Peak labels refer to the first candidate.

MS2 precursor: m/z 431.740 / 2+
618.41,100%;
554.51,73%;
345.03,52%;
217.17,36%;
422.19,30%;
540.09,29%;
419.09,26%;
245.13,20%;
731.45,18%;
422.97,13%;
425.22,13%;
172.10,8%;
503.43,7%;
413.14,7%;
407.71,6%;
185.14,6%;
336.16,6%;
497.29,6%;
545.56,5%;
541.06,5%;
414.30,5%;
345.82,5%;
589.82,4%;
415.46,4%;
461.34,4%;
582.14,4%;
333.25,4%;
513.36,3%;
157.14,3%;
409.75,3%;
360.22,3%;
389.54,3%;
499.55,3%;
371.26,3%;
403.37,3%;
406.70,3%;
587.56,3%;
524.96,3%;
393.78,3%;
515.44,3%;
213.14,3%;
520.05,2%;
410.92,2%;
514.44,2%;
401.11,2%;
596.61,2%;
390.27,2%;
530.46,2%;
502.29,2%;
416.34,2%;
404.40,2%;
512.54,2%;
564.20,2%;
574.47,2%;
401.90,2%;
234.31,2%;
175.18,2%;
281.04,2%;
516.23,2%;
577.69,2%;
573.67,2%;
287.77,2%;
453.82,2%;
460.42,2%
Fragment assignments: 217.17 -> a2; 234.31 -> y2; 245.13 -> b2; 333.25 -> y3; 360.22 -> b3; 413.14 -> b4-H2O; 503.43 -> y5; 618.41 -> y6; 731.45 -> y7
Suggested sequence: MIDAVVSK - 0.95
Modifications: none; Molecular formula: C37H67N9O12S; Monoisotopic mass: 861.4630 Da; Share of listed intensity explained: 34%; Cleavages seen: 5 of 7; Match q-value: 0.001; Neutral mass: 861.465 Da

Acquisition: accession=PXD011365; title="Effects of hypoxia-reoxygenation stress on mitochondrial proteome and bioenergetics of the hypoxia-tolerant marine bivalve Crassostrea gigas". Taxonomy: Magallana gigas. Digestion of the proteins employed trypsin. Fragmentation method: CID. Fragment tolerance: 0.5 m/z.